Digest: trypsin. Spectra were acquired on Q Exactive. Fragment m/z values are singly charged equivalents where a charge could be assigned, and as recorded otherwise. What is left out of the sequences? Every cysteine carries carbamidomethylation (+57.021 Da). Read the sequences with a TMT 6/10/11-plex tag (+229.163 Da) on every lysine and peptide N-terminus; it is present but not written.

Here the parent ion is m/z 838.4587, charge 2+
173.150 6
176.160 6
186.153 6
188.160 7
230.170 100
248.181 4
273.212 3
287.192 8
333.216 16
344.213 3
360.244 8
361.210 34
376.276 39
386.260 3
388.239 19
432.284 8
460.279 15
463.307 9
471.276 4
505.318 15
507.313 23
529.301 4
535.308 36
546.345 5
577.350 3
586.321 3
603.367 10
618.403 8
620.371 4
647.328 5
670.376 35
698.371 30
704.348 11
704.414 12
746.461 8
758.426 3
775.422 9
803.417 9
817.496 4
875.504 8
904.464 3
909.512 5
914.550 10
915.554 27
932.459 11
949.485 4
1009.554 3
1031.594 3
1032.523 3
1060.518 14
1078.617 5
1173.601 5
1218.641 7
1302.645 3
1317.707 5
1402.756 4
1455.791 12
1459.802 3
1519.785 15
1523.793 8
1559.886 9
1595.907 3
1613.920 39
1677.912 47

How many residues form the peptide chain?
Residue count: 11.

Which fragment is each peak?
ion	m/z
tag ion	230.170
y1	376.276
b3	535.308
a4	670.376
b4	698.371
a3	507.313
b2	388.239
y5-CH4SO	704.414
y4-CH4SO	603.367
y7-CH4SO	914.550
y2	463.307
b1	287.192
a2	360.244
y3-CH4SO	546.345
y6-CH4SO	817.496
b7	1009.554

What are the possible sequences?
GTFYPLTGM[Oxidation]SK, 98%